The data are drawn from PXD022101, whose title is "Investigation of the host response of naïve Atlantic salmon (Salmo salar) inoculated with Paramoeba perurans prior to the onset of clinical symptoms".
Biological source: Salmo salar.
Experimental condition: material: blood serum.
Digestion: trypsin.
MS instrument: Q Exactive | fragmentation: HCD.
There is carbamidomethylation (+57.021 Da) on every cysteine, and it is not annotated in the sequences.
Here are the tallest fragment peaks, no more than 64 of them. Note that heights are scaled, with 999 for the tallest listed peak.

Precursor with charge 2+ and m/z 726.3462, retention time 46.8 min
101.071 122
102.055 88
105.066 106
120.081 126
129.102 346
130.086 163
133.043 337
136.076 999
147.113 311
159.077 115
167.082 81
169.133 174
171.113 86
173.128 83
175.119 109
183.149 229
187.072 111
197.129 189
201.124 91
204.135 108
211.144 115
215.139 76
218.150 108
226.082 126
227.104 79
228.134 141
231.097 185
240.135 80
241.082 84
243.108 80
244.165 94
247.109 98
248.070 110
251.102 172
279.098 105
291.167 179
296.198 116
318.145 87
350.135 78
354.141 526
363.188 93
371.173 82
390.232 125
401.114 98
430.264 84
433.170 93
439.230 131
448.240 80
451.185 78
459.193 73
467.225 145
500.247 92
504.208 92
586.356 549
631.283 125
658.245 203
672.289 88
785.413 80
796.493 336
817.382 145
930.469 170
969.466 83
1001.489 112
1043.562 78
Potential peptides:
1) N(+0.98)AYTALSVMHSEK (0.98)
PTMs: deamidation on N1
Bond coverage: 9 of 12
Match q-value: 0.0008
Measured neutral mass: 1450.678 Da
Residues the ladder does not order: N1-A2, S7-V8, S11-E12
Matched peaks:
E immonium 102.055
y1-H2O 129.102
y1-NH3 130.086
Y immonium 136.076
y1 147.113
a2 159.077
b2 187.072
b3 350.135
internal-HSE 354.141
y3 363.188
b4-H2O 433.170
b4 451.185
y4 500.247
b5-H2O 504.208
y5 631.283
y7 817.382
y8 930.469